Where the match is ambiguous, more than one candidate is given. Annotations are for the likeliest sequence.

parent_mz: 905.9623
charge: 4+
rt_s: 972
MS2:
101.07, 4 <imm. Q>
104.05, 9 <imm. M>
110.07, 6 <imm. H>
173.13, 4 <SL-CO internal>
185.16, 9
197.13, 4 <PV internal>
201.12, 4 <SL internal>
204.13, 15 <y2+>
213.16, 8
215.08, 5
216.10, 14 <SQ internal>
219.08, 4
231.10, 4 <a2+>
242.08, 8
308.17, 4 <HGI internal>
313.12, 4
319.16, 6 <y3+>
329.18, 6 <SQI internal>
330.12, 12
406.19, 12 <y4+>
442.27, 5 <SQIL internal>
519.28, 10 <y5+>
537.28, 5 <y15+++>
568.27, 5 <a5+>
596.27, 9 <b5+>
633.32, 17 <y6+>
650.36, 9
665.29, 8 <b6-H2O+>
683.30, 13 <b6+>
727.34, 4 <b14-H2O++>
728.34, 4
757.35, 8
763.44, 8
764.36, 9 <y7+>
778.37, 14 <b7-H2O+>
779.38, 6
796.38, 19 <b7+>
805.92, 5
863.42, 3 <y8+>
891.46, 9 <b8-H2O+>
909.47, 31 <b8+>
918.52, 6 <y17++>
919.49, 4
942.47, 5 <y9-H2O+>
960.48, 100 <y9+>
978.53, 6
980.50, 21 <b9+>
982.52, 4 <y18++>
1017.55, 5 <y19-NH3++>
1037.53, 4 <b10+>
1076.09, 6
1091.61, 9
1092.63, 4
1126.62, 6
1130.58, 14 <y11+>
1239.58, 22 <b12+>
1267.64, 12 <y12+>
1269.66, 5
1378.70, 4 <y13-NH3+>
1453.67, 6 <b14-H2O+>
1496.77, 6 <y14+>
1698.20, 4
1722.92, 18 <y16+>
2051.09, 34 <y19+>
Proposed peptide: EESLHSILAGSDMTVSQILLTQHGIPVMNLSDGK
Estimated confidence: 99%
Mods: none; Theoretical neutral mass: 3619.8226 Da; Backbone bonds with an ion: 23 of 33; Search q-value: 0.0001; Precursor neutral mass: 3619.820 Da; Order not fixed by the main ion series: E1-H5, S11-D12, M13-V15, T21-Q22, G24-I25, G33-K34

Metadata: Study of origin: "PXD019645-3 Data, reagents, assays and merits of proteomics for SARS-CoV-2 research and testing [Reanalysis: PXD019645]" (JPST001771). Sample conditions: material: cells. The sample was digested using trypsin. What were the spectra measured on? Orbitrap Fusion Lumos.